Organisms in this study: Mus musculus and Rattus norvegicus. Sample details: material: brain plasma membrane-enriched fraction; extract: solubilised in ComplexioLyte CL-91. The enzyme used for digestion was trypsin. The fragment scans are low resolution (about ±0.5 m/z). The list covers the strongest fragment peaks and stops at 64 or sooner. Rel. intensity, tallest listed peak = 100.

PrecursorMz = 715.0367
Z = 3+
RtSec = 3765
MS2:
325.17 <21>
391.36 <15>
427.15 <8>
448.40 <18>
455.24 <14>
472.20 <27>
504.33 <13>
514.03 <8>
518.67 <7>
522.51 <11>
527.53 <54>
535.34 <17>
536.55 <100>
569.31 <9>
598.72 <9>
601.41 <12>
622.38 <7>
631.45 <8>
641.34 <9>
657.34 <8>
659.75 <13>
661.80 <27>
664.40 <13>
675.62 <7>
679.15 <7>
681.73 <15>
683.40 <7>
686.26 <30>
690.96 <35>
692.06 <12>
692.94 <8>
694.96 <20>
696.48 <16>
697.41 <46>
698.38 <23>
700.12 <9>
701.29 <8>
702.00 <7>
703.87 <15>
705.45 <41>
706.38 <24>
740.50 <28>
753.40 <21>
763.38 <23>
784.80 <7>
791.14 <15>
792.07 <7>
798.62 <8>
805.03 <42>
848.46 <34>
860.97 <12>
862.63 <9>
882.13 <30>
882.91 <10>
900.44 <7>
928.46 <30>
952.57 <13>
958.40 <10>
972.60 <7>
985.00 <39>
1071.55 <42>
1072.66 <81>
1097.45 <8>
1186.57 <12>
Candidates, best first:
  TRNQDSGQAIPLVVESC[+57.0215]IR, 99%
Formula: C88H151N29O31S
Calculated monoisotopic mass: 2142.0852 Da
Precursor error: +1.5 ppm
Explained intensity: 48%
Bond coverage: 9 of 18
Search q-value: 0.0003
Order not shown by the fragments: T1-A9, P11-L12
Fragment ions: y3 448.40, b10-H2O++ 527.53, y4 535.34, b10++ 536.55, b12++ 641.34, y5 664.40, y18+++ or b13-H2O++ 681.73, b13++ 690.96, b14++ 740.50, y6 763.38, b15++ 805.03, b16++ 848.46, y7 862.63, b17++ 928.46, b9 958.40, b18++ 985.00, b10 1071.55, y9 1072.66